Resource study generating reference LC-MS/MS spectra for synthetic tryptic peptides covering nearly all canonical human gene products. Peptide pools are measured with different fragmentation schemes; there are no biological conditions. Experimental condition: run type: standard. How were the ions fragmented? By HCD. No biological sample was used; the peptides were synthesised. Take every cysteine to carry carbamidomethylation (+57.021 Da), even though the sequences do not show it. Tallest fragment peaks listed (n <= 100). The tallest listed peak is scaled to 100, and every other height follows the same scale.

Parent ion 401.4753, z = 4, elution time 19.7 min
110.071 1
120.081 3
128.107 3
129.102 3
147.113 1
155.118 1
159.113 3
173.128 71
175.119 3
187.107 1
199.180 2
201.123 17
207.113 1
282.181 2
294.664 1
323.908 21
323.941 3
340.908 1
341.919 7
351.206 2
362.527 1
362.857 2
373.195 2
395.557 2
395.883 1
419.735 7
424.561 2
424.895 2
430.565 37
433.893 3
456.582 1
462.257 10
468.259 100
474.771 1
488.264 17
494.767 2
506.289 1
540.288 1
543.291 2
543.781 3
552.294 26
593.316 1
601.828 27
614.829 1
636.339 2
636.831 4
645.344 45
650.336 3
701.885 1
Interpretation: SILSVQHHIRQER
Est. probability: 99%
Alternative assignments: n/a
Mods: none
Backbone bonds with an ion: 9 of 12
Matched peaks: 110.07 immonium H; 159.11 int(SV-CO); 173.13 a2; 175.12 y1; 187.11 int(SV); 201.12 b2; 294.66 y4++; 351.21 y5++; 419.74 y6++; 430.57 y10+++; 468.26 y11+++; 488.26 y7++; 543.29 y8-H2O++; 543.78 y8-NH3++; 552.29 y8++; 593.32 y9-NH3++; 601.83 y9++; 636.34 y10-H2O++; 636.83 y10-NH3++; 645.34 y10++; 701.89 y11++